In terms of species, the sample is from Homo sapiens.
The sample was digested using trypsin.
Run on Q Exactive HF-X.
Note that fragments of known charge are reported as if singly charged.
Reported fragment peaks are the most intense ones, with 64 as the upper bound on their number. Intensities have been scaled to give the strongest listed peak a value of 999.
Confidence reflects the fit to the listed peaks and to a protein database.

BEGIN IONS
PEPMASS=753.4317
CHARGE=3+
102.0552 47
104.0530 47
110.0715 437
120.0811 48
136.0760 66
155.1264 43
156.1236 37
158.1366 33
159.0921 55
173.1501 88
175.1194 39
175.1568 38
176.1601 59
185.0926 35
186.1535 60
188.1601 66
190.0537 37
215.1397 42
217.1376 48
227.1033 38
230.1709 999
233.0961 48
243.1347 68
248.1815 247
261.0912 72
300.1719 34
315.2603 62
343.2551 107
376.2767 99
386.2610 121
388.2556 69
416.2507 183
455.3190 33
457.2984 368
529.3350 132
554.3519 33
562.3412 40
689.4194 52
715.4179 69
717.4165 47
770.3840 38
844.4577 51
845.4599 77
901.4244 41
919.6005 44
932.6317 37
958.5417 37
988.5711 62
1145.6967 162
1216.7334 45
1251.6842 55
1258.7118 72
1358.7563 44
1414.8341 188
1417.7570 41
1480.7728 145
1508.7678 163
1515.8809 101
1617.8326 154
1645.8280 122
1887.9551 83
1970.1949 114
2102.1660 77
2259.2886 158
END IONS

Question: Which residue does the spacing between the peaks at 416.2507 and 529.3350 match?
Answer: Spacing 113.0843 -> leucine or isoleucine (L/I), residue mass 113.0841.

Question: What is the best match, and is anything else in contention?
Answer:
- [TMT6plex]-WLWEPTAPEK[TMT6plex]GK[TMT6plex]E	very strong, 99%

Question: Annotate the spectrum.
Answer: 102.0552 imm. E | 159.0921 imm. W | 230.1709 whole tag | 388.2556 a_1 | 416.2507 b_1 | 529.3350 b_2 | 562.3412 y_3 | 715.4179 b_3 | 844.4577 b_4 | 919.6005 y_4 | 1145.6967 y_6 | 1216.7334 y_7 | 1414.8341 y_9

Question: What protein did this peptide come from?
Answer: Testis-expressed protein 264 (TEX264, Q9Y6I9), residues 301 to 313.

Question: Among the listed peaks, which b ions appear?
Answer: b1, b2, b3 and b4.

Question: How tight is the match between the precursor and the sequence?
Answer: We calculate m/z 753.4311, so the error is +0.8 ppm.